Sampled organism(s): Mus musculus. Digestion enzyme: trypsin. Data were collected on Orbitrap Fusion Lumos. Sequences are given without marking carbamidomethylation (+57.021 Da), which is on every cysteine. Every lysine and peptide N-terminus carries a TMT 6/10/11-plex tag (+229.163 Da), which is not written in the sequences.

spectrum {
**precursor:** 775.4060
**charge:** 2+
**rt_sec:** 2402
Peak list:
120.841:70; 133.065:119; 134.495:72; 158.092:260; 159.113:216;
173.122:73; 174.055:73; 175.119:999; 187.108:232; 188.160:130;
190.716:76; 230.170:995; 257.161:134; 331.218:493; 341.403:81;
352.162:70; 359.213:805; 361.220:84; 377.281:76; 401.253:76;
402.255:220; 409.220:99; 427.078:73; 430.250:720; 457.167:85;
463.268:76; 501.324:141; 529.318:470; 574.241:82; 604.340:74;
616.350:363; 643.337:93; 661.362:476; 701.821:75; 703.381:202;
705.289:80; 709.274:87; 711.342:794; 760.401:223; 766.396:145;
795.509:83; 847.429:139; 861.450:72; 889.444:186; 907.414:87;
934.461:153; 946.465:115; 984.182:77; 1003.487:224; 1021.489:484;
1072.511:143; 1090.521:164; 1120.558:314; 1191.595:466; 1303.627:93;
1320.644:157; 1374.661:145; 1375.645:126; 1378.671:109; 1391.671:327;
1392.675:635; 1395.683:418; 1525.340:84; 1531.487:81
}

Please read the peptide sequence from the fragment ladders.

The 2+ precursor at m/z 775.4060 corresponds to a neutral mass of 1548.797 Da.

Take water plus a proton (19.018) as the start and read the y series from the C-terminus:
y1 175.119: +156.101 = R
y3 361.220: +186.101 = a gap consistent with S + V
y 604.340: +243.120 = a gap consistent with G + W, or R + S
y 661.362: +57.022 = G
y 847.429: +186.067 = a gap consistent with W, or A + D, or E + G
y 934.461: +87.032 = S
y 1021.489: +87.028 = S
y 1120.558: +99.069 = V
y 1191.595: +71.037 = A
Delta mass, final y ion to intact peptide (MH+): 358.21 = E with the terminal +229.16

Here is the b series, read from the N-terminus and starting from a proton (1.007):
b1 359.213: +358.206 = E with the terminal +229.16
b2 430.250: +71.037 = A
b3 529.318: +99.068 = V
b4 616.350: +87.032 = S
b5 703.381: +87.031 = S
b6 760.401: +57.020 = G
b7 889.444: +129.043 = E
b8 946.465: +57.021 = G
b9 1003.487: +57.022 = G
b10 1090.521: +87.034 = S

Given the precursor mass, the b ion at 1090.521 and the y ion at 361.220 break bonds that are 99.07 apart: V

The steps fix EAVSSGEGGSV<gap 186.101>R, where a mass stands for residues that they leave open.

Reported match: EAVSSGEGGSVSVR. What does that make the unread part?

The gap of 186.101 is SV, calculated 186.100.
Whole peptide: calculated 1548.795 Da, measured 1548.797.

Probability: 99%
Peak labels: 175.119 is y(1) | 230.170 is cleaved tag | 359.213 is b(1) | 430.250 is b(2) | 331.218 is a(1) | 1021.489 is y(11) | 661.362 is y(7) | 529.318 is b(3) | 1191.595 is y(13) | 616.350 is b(4) | 1120.558 is y(12) | 158.092 is y(1)-NH3 | 187.108 is int. VS | 1003.487 is b(9) | 760.401 is b(6) | 402.255 is a(2) | 159.113 is int. VS-CO | 703.381 is b(5) | 889.444 is b(7) | 1090.521 is b(10) | 934.461 is y(10) | 766.396 is p-H2O++ | 1072.511 is b(10)-H2O | 501.324 is a(3) | 847.429 is y(9) | 257.161 is y(2)-NH3 | 946.465 is b(8) | 361.220 is y(3) | 604.340 is y(6) | 861.450 is a(7)